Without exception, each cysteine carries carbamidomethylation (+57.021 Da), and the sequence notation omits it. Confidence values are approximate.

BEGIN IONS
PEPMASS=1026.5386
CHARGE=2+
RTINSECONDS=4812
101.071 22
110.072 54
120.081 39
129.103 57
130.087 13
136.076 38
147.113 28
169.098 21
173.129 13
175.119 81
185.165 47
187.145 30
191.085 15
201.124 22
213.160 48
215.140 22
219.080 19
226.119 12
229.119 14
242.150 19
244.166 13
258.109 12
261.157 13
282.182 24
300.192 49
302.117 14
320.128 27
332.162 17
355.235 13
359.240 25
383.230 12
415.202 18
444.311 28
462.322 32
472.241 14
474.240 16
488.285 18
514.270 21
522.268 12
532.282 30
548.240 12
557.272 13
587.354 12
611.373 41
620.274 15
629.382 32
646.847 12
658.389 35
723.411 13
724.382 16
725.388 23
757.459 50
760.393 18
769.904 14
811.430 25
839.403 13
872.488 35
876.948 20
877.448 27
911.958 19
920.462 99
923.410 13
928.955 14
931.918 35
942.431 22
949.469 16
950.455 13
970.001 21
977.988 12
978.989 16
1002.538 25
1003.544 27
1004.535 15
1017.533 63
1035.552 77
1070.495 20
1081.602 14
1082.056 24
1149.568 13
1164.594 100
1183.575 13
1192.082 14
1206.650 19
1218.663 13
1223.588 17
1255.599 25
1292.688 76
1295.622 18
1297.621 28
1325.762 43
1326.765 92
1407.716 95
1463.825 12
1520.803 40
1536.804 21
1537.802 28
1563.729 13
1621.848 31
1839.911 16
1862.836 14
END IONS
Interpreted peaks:
ion	m/z
y(1)	175.119
y(3)	359.240
y(4)	488.285
y(5)	587.354
y(6)	658.389
y(7)	757.459
y(8)	872.488
y(9)	1035.552
y(10)	1164.594
y(11)	1292.688
y(11) 2+	646.847
y(12)	1407.716
y(13)	1520.803
y(14)	1621.848
y(14) 2+	811.430
y(15) 2+	876.948
y(16)	1839.911
y(16) 2+	920.462
y(17) 2+	970.001
b(2)	213.160
b(3)	300.192
b(5)	532.282
b(7)	760.393
b(9)	1017.533
b(11)	1295.622
y(16)-NH3 2+	911.958
b(3)-H2O	282.182
b(5)-H2O	514.270
a(2)	185.165
SM-CO internal	191.085
LD-CO internal	201.124
SM internal	219.080
LD internal	229.119
SMT-H2O internal	302.117
SMT internal	320.128
imm(Y)	136.076
y(15) 2+ M+1	877.448
Proposed sequence: IVSMTLDKEYDVAVEAIR (prob. 99%)
Modifications: none | Calculated mass: 2051.0609 Da | Share of listed intensity explained: 50% | Bond coverage: 16 of 17 | Observed mass: 2051.063 Da
Probable second peptide in the scan: TLQEVHFLLHPSDHENIQAFSDEFAR/3 at m/z 1027.50, with b(2) 215.140, b(4) 472.241, y(4) 522.268, y(8) 942.431, y(9) 1070.495, b(9) 1081.602, y(10) 1183.575, b(10) 1218.663, y(11) 1297.621, y(13) 1563.729, y(16) 1862.836

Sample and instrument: Species of origin: Homo sapiens. Enzyme used for proteolysis: trypsin. Which fragmentation method? HCD.